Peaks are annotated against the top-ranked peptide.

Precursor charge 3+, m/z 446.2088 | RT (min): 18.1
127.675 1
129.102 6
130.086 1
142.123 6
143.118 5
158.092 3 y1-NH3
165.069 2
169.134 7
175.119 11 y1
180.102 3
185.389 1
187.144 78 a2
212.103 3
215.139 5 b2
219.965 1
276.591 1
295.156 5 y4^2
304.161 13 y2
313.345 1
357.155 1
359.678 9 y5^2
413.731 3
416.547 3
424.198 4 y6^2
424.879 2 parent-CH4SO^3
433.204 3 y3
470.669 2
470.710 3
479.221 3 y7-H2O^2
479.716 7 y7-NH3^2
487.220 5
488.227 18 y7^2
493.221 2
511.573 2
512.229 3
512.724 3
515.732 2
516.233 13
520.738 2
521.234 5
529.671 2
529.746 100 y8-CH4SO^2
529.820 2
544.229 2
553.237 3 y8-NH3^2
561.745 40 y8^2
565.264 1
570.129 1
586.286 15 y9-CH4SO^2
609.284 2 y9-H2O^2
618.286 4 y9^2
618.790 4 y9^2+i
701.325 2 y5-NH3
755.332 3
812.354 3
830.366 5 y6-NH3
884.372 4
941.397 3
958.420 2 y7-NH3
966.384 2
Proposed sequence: TIM[Oxidation]QEEREER - 0.99
Chemical formula: C52H89N17O22S; Calculated monoisotopic mass: 1335.6089 Da; Explained intensity: 75%; Bonds covered: 9 of 9; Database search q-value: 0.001; Order taken from the database: none

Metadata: Biological source: Marchantia polymorpha. Protease: trypsin. How were the spectra acquired? On Orbitrap Exploris 480, using HCD.